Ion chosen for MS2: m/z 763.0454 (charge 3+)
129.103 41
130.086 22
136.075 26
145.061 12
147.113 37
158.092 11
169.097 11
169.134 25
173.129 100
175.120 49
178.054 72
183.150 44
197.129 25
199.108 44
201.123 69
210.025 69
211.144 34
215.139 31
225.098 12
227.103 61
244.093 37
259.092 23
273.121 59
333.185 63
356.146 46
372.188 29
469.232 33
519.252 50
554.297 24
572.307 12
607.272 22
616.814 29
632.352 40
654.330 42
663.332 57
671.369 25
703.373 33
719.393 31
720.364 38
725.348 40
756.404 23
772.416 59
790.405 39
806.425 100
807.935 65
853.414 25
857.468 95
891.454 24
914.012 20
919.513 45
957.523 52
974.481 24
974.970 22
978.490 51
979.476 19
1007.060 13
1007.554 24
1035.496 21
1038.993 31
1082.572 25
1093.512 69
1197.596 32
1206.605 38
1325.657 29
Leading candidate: LPEEIFQSHLDSTSAIADSAR, almost certain, 99%
Theoretical neutral mass: 2286.1128 Da
Explained intensity: 32%
Bond coverage: 14 of 20
Taxon: Dictyostelium discoideum
Neutral mass: 2286.114 Da
Order not shown by the fragments: F6-H9, A15-I16, A17-D18, S19-A20
Ion assignments: 175.120 -> y(1); 333.185 -> y(3); 519.252 -> y(5); 703.373 -> y(7); 790.405 -> y(8); 891.454 -> y(9); 978.490 -> y(10); 1093.512 -> y(11); 1206.605 -> y(12); 853.414 -> y(16)²⁺; 974.481 -> y(18)²⁺; 1038.993 -> y(19)²⁺; 725.348 -> y(20)³⁺; 211.144 -> b(2); 469.232 -> b(4); 158.092 -> y(1)-NH3; 1325.657 -> y(13)-H2O; 663.332 -> y(13)-H2O²⁺; 183.150 -> a(2); 356.146 -> internal PEE

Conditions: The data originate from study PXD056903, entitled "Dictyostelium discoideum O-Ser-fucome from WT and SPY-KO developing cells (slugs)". Organism of origin: Dictyostelium discoideum. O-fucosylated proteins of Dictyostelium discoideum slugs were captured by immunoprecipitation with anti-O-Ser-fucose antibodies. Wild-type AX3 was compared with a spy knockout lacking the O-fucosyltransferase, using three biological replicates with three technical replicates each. Experimental condition: strain: AX3; genotype: wild type; treatment: immunoprecipitation with anti-O-Ser-fucose antibody; extract: anti-FOS immunoprecipitate. Digestion of the proteins employed trypsin. Peptides were fragmented with HCD and the spectra were recorded on Q Exactive Plus.